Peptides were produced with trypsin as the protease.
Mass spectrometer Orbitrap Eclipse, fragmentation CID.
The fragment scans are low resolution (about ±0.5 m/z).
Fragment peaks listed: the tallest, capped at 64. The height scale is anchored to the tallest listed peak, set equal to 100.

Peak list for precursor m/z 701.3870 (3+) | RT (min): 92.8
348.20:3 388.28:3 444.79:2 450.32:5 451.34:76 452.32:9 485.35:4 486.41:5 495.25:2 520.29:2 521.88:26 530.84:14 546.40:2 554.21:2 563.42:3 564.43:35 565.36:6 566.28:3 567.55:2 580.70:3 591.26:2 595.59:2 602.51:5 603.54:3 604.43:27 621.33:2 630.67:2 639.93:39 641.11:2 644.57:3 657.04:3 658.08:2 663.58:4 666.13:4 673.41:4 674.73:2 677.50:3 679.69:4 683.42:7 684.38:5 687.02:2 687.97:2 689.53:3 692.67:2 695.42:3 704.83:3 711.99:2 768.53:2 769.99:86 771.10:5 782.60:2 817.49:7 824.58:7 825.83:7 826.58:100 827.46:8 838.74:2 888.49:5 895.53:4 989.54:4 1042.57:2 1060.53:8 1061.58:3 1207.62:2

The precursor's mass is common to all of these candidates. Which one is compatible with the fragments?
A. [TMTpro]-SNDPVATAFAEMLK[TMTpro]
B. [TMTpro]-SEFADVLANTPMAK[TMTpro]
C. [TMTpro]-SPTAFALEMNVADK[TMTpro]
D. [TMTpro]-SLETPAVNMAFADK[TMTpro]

Option A, [TMTpro]-SNDPVATAFAEMLK[TMTpro].

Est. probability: 0.99
Ions assigned:
* 451.34 = y1
* 564.43 = y2
* 348.20 = y3(2+)
* 824.58 = y4
* 895.53 = y5
* 621.33 = b3
* 817.49 = b5
* 888.49 = b6
* 989.54 = b7
* 1060.53 = b8
* 530.84 = b8(2+)
* 1207.62 = b9
* 604.43 = b9(2+)
* 639.93 = b10(2+)
* 769.99 = b12(2+)
* 826.58 = b13(2+)
* 546.40 = y2-H2O
* 521.88 = y6(2+) or b8-H2O(2+)
* 452.32 = y1+i
* 565.36 = y2+i
* 1061.58 = b8+i